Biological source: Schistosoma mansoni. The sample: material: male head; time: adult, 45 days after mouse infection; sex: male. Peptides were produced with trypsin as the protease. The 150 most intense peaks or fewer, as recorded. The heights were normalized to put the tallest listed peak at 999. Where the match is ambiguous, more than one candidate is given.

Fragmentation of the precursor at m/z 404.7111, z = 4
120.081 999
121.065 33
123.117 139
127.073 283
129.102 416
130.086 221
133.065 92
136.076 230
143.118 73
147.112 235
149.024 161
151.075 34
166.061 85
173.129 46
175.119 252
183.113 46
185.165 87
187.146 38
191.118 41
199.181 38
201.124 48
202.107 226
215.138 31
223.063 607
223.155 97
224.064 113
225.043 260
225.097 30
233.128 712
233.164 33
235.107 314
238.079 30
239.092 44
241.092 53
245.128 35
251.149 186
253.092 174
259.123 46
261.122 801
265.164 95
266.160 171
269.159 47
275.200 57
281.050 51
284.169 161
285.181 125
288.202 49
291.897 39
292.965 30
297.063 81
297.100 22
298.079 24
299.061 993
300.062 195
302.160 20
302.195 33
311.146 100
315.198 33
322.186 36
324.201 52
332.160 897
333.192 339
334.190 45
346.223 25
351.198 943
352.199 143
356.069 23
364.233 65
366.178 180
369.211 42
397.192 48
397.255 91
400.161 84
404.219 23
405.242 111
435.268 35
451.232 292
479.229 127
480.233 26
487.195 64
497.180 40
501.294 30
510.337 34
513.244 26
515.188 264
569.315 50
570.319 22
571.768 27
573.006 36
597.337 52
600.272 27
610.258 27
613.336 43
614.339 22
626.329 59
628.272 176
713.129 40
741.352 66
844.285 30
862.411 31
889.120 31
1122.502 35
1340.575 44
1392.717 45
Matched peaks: 147.112 is y1, 284.169 is y2, 397.255 is y3, 510.337 is y4, 324.201 is y5++, 569.315 is y9++, 261.122 is b2, 332.160 is b3, 479.229 is b4, 129.102 is y1-H2O, 130.086 is y1-NH3, 266.160 is y2-H2O, 233.128 is a2, 451.232 is a4, 364.233 is HII internal, 366.178 is DHI internal, 400.161 is FDH internal, 501.294 is HIIH internal, 513.244 is FDHI internal, 515.188 is DFDH internal, 120.081 is imm F, 136.076 is imm Y, 480.233 is b4 M+1
Match: PYAFLDFDHIIHK (99%)
Elemental formula: C79H110N18O19; Calculated mass: 1614.8195 Da; Mass error: -2.6 ppm; Matched intensity: 42%; Backbone bonds with an ion: 8 of 12; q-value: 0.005